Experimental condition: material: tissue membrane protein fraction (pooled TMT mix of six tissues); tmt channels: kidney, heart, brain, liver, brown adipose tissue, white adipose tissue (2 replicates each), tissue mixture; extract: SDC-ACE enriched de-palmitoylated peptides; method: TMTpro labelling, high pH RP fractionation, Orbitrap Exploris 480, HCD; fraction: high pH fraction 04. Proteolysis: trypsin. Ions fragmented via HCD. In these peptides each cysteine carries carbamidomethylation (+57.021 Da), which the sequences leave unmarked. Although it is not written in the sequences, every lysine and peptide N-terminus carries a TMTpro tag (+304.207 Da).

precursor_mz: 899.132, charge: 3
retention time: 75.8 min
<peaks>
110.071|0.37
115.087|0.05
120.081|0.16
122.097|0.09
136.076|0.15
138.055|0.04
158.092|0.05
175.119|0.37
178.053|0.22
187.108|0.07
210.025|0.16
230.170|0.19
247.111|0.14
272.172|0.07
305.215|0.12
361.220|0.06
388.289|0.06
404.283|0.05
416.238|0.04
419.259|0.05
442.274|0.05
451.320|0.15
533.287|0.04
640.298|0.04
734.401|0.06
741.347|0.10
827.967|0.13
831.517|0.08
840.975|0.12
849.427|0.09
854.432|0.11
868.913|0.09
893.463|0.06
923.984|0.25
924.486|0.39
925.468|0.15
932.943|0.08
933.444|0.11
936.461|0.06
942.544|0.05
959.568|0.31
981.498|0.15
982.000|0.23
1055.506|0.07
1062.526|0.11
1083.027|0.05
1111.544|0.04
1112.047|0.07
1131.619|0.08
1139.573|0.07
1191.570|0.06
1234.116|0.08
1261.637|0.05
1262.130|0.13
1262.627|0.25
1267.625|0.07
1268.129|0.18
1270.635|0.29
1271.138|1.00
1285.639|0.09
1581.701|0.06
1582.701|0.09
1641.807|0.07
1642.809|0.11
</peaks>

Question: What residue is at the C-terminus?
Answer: Arginine, written R.

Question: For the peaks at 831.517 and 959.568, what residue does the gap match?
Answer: Peak-to-peak difference 128.051; matches glutamine (Q), residue mass 128.059.

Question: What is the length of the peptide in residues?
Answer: Length: 21 residues.

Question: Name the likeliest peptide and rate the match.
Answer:
1. NLSDDSVNCVRGDQPFLISVR 99%

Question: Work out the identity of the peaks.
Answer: 924.486: y16++ 13C | 175.119: y1 | 959.568: y8 | 923.984: y16++ | 982.000: y17++ 13C | 120.081: imm(F) | 981.498: y17++ | 305.215: tag ion | 933.444: b14++ 13C | 849.427: b5 | 868.913: b13++ | 932.943: b14++ | 1131.619: y10 | 831.517: y7 | 1112.047: b17++ 13C | 893.463: p-NH3+++ | 361.220: y3 | 936.461: b6 | 734.401: b4 | 419.259: b1 | 158.092: y1-NH3 | 942.544: y8-NH3 | 1111.544: b17++

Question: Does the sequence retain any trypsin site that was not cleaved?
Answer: 1 missed, following R11.

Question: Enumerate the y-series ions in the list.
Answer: y1, y3, y7, y8, y10, y16 and y17.

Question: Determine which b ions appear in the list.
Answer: b1, b4, b5, b6, b13, b14 and b17.